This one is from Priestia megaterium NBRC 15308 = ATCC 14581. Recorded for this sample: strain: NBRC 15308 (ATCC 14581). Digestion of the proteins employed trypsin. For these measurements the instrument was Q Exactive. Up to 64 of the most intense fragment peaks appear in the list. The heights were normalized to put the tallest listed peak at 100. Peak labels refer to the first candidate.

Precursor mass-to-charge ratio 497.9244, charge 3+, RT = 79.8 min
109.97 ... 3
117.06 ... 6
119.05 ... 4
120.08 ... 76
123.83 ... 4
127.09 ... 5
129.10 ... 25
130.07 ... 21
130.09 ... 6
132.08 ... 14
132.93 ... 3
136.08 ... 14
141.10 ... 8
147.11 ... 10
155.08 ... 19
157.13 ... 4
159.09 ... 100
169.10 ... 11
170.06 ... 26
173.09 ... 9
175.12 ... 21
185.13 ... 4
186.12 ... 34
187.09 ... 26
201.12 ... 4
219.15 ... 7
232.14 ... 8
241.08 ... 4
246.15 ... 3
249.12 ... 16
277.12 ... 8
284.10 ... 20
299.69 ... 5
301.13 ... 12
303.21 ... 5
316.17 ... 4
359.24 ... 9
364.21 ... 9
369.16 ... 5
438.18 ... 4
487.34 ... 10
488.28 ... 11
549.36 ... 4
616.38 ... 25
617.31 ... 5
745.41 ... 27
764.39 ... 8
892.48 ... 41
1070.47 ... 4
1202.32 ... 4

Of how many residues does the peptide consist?
12 residues.

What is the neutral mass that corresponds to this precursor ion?
1490.751 Da = 3 × (m/z − 1.00728).

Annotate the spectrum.
y1 +K 147.11 | y2 +R 303.21 | y4 +AL 487.34 | y5 +E 616.38 | y6 +E 745.41 | y7 +F 892.48 | y1-H2O 129.10 | y1-NH3 130.09 | y5-H2O 2+ 299.69 | y6-H2O 2+ 364.21 | b3-H2O 369.16 | a2 173.09 | internal-AL-CO 157.13 | internal-AL 185.13 | internal-FE-CO 249.12 | internal-FE 277.12 | internal-WN 301.13 | imm F 120.08 | imm W 159.09

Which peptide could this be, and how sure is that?
EAWNVFEEALRK (prob. 0.99)